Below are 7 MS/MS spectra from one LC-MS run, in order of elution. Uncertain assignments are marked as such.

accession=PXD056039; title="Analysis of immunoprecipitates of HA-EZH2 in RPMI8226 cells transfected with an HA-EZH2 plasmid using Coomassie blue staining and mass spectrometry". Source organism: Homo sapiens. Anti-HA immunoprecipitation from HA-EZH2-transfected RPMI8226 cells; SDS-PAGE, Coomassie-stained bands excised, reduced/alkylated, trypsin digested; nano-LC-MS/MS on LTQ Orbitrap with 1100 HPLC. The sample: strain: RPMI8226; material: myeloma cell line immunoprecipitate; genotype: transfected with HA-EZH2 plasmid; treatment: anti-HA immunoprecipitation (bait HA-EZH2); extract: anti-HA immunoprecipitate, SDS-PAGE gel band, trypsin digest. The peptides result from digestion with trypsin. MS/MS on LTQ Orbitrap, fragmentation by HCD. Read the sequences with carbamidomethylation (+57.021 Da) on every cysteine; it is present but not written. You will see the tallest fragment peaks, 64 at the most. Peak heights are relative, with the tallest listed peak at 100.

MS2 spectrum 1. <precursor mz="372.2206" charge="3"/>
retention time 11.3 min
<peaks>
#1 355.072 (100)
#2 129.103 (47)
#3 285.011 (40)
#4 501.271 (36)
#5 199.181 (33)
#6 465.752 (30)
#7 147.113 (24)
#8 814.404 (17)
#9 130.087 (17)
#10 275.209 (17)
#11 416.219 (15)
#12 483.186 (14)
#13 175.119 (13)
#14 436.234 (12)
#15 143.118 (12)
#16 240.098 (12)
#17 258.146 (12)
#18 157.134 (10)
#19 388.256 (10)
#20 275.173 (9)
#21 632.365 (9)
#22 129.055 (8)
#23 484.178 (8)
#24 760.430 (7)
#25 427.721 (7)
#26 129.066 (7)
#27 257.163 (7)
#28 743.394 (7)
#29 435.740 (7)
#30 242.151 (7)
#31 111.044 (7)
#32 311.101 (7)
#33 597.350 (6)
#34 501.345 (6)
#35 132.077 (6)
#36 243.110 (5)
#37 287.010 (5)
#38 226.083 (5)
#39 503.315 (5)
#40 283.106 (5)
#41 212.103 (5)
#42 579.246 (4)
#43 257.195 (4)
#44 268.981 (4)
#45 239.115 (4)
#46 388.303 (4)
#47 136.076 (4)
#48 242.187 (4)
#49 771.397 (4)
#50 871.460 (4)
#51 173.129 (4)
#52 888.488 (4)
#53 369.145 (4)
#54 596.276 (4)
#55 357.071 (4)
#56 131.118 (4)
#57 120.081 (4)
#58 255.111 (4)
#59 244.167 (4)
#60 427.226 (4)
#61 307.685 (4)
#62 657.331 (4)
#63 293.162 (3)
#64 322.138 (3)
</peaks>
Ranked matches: {"LIQQEDIKK": 0.95}
Mods: none
Explained intensity: 28%
Protein: L-2-hydroxyglutarate dehydrogenase, mitochondrial (L2HGDH, Q9H9P8)
Explained peaks:
<peaks>
#1 355.072 (100) (?)
#2 129.103 (47) (y1-H2O)
#3 285.011 (40) (?)
#4 501.271 (36) (?)
#5 199.181 (33) (a2)
#6 465.752 (30) (?)
#7 147.113 (24) (y1)
#8 814.404 (17) (?)
#9 130.087 (17) (y1-NH3)
#10 275.209 (17) (y2)
#11 416.219 (15) (?)
#12 483.186 (14) (?)
#13 175.119 (13) (?)
#14 436.234 (12) (y7-NH3^2)
#15 143.118 (12) (?)
#16 240.098 (12) (?)
#17 258.146 (12) (?)
#18 157.134 (10) (?)
#19 388.256 (10) (?)
#20 275.173 (9) (?)
#21 632.365 (9) (y5)
#22 129.055 (8) (?)
#23 484.178 (8) (?)
#24 760.430 (7) (y6)
#25 427.721 (7) (?)
#26 129.066 (7) (?)
#27 257.163 (7) (?)
#28 743.394 (7) (y6-NH3)
#29 435.740 (7) (y7-H2O^2)
#30 242.151 (7) (?)
#31 111.044 (7) (?)
#32 311.101 (7) (?)
#33 597.350 (6) (?)
#34 501.345 (6) (?)
#35 132.077 (6) (?)
#36 243.110 (5) (?)
#37 287.010 (5) (?)
#38 226.083 (5) (?)
#39 503.315 (5) (y4)
#40 283.106 (5) (?)
#41 212.103 (5) (?)
#42 579.246 (4) (?)
#43 257.195 (4) (?)
#44 268.981 (4) (?)
#45 239.115 (4) (?)
#46 388.303 (4) (?)
#47 136.076 (4) (?)
#48 242.187 (4) (?)
#49 771.397 (4) (?)
#50 871.460 (4) (y7-NH3)
#51 173.129 (4) (?)
#52 888.488 (4) (y7)
#53 369.145 (4) (?)
#54 596.276 (4) (?)
#55 357.071 (4) (?)
#56 131.118 (4) (?)
#57 120.081 (4) (?)
#58 255.111 (4) (?)
#59 244.167 (4) (?)
#60 427.226 (4) (?)
#61 307.685 (4) (y5-H2O^2)
#62 657.331 (4) (?)
#63 293.162 (3) (?)
#64 322.138 (3) (?)
</peaks>

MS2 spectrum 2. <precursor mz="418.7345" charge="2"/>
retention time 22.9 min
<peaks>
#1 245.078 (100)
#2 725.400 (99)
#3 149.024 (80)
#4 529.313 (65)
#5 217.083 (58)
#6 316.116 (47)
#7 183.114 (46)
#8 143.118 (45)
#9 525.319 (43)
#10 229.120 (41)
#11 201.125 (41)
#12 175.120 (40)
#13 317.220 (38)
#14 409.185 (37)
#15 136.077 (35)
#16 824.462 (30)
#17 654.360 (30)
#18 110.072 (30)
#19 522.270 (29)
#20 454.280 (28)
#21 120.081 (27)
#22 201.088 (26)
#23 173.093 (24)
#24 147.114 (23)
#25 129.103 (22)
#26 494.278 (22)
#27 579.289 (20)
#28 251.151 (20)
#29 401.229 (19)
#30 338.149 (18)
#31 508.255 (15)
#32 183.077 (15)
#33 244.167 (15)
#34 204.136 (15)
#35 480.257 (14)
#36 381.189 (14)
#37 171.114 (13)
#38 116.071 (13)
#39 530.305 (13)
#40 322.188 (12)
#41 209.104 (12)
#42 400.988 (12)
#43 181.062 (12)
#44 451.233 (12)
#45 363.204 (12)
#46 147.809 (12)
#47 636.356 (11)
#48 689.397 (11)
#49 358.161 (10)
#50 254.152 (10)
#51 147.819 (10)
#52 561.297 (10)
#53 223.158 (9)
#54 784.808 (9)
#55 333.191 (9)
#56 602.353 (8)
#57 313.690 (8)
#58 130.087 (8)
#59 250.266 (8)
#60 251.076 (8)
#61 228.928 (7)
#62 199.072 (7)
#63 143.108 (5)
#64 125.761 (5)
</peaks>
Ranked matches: {"TVKGEFR": 0.75}
Explained peaks:
<peaks>
#1 245.078 (100) (?)
#2 725.400 (99) (?)
#3 149.024 (80) (?)
#4 529.313 (65) (?)
#5 217.083 (58) (?)
#6 316.116 (47) (?)
#7 183.114 (46) (b2-H2O)
#8 143.118 (45) (?)
#9 525.319 (43) (?)
#10 229.120 (41) (?)
#11 201.125 (41) (b2)
#12 175.120 (40) (y1)
#13 317.220 (38) (?)
#14 409.185 (37) (?)
#15 136.077 (35) (?)
#16 824.462 (30) (?)
#17 654.360 (30) (?)
#18 110.072 (30) (?)
#19 522.270 (29) (?)
#20 454.280 (28) (?)
#21 120.081 (27) (immonium F)
#22 201.088 (26) (?)
#23 173.093 (24) (?)
#24 147.114 (23) (?)
#25 129.103 (22) (?)
#26 494.278 (22) (?)
#27 579.289 (20) (?)
#28 251.151 (20) (?)
#29 401.229 (19) (?)
#30 338.149 (18) (?)
#31 508.255 (15) (y4)
#32 183.077 (15) (?)
#33 244.167 (15) (?)
#34 204.136 (15) (?)
#35 480.257 (14) (?)
#36 381.189 (14) (?)
#37 171.114 (13) (?)
#38 116.071 (13) (?)
#39 530.305 (13) (?)
#40 322.188 (12) (y2)
#41 209.104 (12) (?)
#42 400.988 (12) (?)
#43 181.062 (12) (?)
#44 451.233 (12) (y3)
#45 363.204 (12) (?)
#46 147.809 (12) (?)
#47 636.356 (11) (y5)
#48 689.397 (11) (?)
#49 358.161 (10) (?)
#50 254.152 (10) (?)
#51 147.819 (10) (?)
#52 561.297 (10) (?)
#53 223.158 (9) (?)
#54 784.808 (9) (?)
#55 333.191 (9) (?)
#56 602.353 (8) (?)
#57 313.690 (8) (?)
#58 130.087 (8) (?)
#59 250.266 (8) (?)
#60 251.076 (8) (?)
#61 228.928 (7) (?)
#62 199.072 (7) (?)
#63 143.108 (5) (?)
#64 125.761 (5) (?)
</peaks>
Looks chimeric with: LDEAVAEAHLGK, 3+, precursor 418.22. Ions: 147.114 [y1], 204.136 [y2], 229.120 [b2], 317.220 [y3], 358.161 [b3], 454.280 [y4], 525.319 [y5], 654.360 [y6], 725.400 [y7], 824.462 [y8]

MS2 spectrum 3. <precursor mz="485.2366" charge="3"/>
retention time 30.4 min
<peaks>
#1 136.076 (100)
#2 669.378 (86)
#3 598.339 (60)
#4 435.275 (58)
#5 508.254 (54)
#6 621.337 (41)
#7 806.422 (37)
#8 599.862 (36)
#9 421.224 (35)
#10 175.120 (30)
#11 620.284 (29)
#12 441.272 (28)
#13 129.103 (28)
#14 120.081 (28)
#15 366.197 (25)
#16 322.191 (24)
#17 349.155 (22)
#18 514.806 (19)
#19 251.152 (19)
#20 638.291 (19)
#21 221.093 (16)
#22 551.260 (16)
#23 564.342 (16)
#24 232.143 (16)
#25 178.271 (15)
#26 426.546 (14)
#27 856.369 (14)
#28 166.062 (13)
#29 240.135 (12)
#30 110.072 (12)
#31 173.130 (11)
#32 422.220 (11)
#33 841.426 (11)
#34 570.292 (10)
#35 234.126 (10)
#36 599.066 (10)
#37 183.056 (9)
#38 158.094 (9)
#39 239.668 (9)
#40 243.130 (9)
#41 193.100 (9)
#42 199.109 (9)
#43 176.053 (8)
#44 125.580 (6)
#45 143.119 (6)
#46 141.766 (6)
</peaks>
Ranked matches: {"IHNGESM(+15.99)AYLFR": 0.98}
Mods: oxidation on M7
Explained intensity: 48%
Protein: Phosphoribosyl pyrophosphate synthase-associated protein 1 (PRPSAP1, Q14558)
Explained peaks:
<peaks>
#1 136.076 (100) (immonium Y)
#2 669.378 (86) (y5)
#3 598.339 (60) (y4)
#4 435.275 (58) (y3)
#5 508.254 (54) (?)
#6 621.337 (41) (?)
#7 806.422 (37) (?)
#8 599.862 (36) (?)
#9 421.224 (35) (?)
#10 175.120 (30) (y1)
#11 620.284 (29) (b6-H2O)
#12 441.272 (28) (?)
#13 129.103 (28) (?)
#14 120.081 (28) (immonium F)
#15 366.197 (25) (?)
#16 322.191 (24) (y2)
#17 349.155 (22) (?)
#18 514.806 (19) (?)
#19 251.152 (19) (b2)
#20 638.291 (19) (b6)
#21 221.093 (16) (?)
#22 551.260 (16) (b5)
#23 564.342 (16) (?)
#24 232.143 (16) (?)
#25 178.271 (15) (?)
#26 426.546 (14) (?)
#27 856.369 (14) (b8)
#28 166.062 (13) (?)
#29 240.135 (12) (?)
#30 110.072 (12) (immonium H)
#31 173.130 (11) (?)
#32 422.220 (11) (b4)
#33 841.426 (11) (?)
#34 570.292 (10) (?)
#35 234.126 (10) (?)
#36 599.066 (10) (?)
#37 183.056 (9) (?)
#38 158.094 (9) (y1-NH3)
#39 239.668 (9) (?)
#40 243.130 (9) (?)
#41 193.100 (9) (?)
#42 199.109 (9) (?)
#43 176.053 (8) (?)
#44 125.580 (6) (?)
#45 143.119 (6) (?)
#46 141.766 (6) (?)
</peaks>

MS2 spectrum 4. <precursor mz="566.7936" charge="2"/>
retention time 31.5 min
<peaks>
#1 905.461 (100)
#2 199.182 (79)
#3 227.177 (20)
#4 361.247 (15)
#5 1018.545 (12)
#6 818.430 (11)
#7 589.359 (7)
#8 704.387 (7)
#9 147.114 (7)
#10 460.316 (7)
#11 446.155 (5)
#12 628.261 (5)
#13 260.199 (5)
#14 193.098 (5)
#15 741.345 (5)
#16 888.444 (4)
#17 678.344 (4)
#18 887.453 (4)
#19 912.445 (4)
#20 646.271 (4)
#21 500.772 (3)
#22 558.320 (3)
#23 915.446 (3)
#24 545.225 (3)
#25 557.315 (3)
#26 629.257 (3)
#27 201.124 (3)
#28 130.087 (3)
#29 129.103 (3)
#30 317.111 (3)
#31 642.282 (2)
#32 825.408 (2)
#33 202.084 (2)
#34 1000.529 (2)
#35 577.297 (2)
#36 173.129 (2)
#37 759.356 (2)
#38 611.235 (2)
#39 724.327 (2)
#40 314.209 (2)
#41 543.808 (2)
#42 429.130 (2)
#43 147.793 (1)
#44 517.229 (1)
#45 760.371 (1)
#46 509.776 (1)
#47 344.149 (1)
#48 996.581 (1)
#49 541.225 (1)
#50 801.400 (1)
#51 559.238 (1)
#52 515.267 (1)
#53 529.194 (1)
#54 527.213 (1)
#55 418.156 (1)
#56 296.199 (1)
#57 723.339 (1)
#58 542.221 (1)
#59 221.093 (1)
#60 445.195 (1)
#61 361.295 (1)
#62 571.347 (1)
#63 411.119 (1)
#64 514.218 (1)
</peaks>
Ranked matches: {"NISDISENLK": 0.80}
Explained peaks:
<peaks>
#1 905.461 (100) (y8)
#2 199.182 (79) (?)
#3 227.177 (20) (?)
#4 361.247 (15) (?)
#5 1018.545 (12) (y9)
#6 818.430 (11) (y7)
#7 589.359 (7) (?)
#8 704.387 (7) (?)
#9 147.114 (7) (y1)
#10 460.316 (7) (?)
#11 446.155 (5) (?)
#12 628.261 (5) (?)
#13 260.199 (5) (y2)
#14 193.098 (5) (?)
#15 741.345 (5) (b7-H2O)
#16 888.444 (4) (y8-NH3)
#17 678.344 (4) (?)
#18 887.453 (4) (y8-H2O)
#19 912.445 (4) (?)
#20 646.271 (4) (?)
#21 500.772 (3) (y9-H2O^2)
#22 558.320 (3) (?)
#23 915.446 (3) (?)
#24 545.225 (3) (?)
#25 557.315 (3) (?)
#26 629.257 (3) (?)
#27 201.124 (3) (internal IS)
#28 130.087 (3) (y1-NH3)
#29 129.103 (3) (y1-H2O)
#30 317.111 (3) (?)
#31 642.282 (2) (?)
#32 825.408 (2) (?)
#33 202.084 (2) (?)
#34 1000.529 (2) (y9-H2O)
#35 577.297 (2) (?)
#36 173.129 (2) (internal IS-CO)
#37 759.356 (2) (b7)
#38 611.235 (2) (?)
#39 724.327 (2) (?)
#40 314.209 (2) (?)
#41 543.808 (2) (?)
#42 429.130 (2) (?)
#43 147.793 (1) (?)
#44 517.229 (1) (?)
#45 760.371 (1) (?)
#46 509.776 (1) (y9^2)
#47 344.149 (1) (?)
#48 996.581 (1) (?)
#49 541.225 (1) (?)
#50 801.400 (1) (y7-NH3)
#51 559.238 (1) (?)
#52 515.267 (1) (?)
#53 529.194 (1) (?)
#54 527.213 (1) (?)
#55 418.156 (1) (?)
#56 296.199 (1) (?)
#57 723.339 (1) (?)
#58 542.221 (1) (?)
#59 221.093 (1) (?)
#60 445.195 (1) (internal DISE)
#61 361.295 (1) (?)
#62 571.347 (1) (?)
#63 411.119 (1) (?)
#64 514.218 (1) (?)
</peaks>
Looks chimeric with: LLSNDEVTIK, 2+, precursor 566.32. Ions: 227.177 [b2], 314.209 [b3], 361.247 [y3], 460.316 [y4], 589.359 [y5], 704.387 [y6]

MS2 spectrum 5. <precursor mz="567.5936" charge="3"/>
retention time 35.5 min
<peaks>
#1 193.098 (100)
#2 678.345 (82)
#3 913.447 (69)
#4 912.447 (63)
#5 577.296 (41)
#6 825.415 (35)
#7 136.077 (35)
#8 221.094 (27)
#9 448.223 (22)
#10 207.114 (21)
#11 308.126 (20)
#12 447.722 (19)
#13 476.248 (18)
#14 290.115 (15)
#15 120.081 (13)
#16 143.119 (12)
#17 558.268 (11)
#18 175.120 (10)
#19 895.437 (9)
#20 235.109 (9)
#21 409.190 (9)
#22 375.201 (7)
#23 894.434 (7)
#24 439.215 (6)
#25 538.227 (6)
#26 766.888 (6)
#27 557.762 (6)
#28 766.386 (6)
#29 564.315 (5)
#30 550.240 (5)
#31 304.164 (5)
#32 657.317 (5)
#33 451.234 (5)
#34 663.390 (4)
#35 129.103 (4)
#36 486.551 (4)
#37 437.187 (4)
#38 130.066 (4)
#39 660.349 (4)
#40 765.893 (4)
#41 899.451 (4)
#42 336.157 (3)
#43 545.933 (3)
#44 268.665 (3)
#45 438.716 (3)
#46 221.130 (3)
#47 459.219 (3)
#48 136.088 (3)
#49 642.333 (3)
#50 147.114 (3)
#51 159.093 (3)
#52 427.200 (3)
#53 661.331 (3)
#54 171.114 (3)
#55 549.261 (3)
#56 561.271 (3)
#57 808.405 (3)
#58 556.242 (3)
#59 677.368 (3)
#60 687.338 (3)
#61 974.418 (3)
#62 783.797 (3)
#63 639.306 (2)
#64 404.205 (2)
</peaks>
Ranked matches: no peptide assigned
Seems to contain ions of: GYSFTTTAER, 2+, precursor 566.77. Ions: 175.120 [y1], 221.094 [b2], 304.164 [y2], 308.126 [b3], 375.201 [y3], 476.248 [y4], 556.242 [b5], 577.296 [y5], 678.345 [y6], 825.415 [y7], 912.447 [y8]

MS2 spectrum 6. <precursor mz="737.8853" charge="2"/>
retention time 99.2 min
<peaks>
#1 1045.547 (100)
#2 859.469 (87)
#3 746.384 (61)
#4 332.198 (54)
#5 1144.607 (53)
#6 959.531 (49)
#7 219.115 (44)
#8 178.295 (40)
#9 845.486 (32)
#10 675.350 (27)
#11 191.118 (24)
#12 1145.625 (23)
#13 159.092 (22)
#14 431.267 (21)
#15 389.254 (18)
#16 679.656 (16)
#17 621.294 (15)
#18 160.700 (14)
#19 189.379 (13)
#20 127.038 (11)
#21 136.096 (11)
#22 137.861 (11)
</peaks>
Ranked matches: no reliable match
Seems to contain ions of: AFIVWLANGDTLR, 2+, precursor 738.40. Ions: 219.115 [b2], 332.198 [b3], 389.254 [y3], 431.267 [b4], 746.384 [y7], 859.469 [y8], 1045.547 [y9], 1144.607 [y10]

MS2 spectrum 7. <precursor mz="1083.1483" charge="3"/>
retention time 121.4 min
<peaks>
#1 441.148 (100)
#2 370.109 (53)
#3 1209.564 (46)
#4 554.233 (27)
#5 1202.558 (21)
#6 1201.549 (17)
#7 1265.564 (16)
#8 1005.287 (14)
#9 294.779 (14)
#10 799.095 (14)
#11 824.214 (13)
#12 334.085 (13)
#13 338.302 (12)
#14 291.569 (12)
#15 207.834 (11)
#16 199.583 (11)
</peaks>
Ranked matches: none found